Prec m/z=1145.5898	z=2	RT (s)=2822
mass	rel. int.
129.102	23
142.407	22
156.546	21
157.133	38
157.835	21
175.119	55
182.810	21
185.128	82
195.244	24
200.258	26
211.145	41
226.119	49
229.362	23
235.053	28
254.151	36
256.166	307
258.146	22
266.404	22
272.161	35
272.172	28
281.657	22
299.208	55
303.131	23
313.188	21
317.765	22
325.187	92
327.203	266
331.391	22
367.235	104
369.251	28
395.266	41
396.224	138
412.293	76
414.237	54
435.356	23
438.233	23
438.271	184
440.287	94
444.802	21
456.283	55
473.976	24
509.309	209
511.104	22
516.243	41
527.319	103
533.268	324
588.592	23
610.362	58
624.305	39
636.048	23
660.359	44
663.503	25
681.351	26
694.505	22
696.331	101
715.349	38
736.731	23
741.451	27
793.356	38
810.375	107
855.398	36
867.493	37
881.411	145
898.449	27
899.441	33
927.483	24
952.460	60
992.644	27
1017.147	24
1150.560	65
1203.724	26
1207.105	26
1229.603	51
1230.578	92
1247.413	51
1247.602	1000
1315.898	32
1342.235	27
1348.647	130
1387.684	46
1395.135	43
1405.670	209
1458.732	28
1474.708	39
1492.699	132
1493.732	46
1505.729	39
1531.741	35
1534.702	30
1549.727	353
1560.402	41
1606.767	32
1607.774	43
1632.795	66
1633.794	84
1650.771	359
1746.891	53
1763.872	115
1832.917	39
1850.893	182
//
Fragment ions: 175.119 [y1 +R] | 533.268 [y5] | 696.331 [y6 +Y] | 810.375 [y7 +N] | 881.411 [y8 +A] | 1247.602 [y12] | 624.305 [y12++] | 1348.647 [y13 +T] | 1405.670 [y14 +G] | 1492.699 [y15 +S] | 1549.727 [y16 +G] | 1650.771 [y17 +T] | 1763.872 [y18 +L] | 1850.893 [y19 +S] | 185.128 [b2 +AL] | 256.166 [b3 +A] | 327.203 [b4 +A] | 440.287 [b5 +L] | 527.319 [b6 +S] | 741.451 [b8 +LT] | 516.243 [y5-NH3] | 1230.578 [y12-NH3] | 509.309 [b6-H2O] | 867.493 [b10-H2O] | 157.133 [a2] | 299.208 [a4] | 412.293 [a5] | 254.151 [int ALS-H2O] | 272.161 [int ALS] | 303.131 [int TGSG] | 369.251 [int LAAL] | 438.233 [int PPTAA]
Candidate peptides:
  ALAALSLTGSGTPPTAANYPSSSR (near certain, 99%)
Modified residues: none | Elemental formula: C98H160N28O35 | Calculated mass: 2289.1601 Da | Bonds covered: 16 of 23 | From protein: Serine/arginine repetitive matrix protein 2 (SRRM2, Q9UQ35) | Measured neutral mass: 2289.165 Da

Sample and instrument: The sample material stems from Homo sapiens. Sample conditions: clinical group: histologically normal; time: adult; material: monocytes; extract: basic reversed-phase peptide fractionation; method: basic reversed-phase fractionation, LTQ Orbitrap Elite; fraction: 02. The experiment used HCD for fragmentation.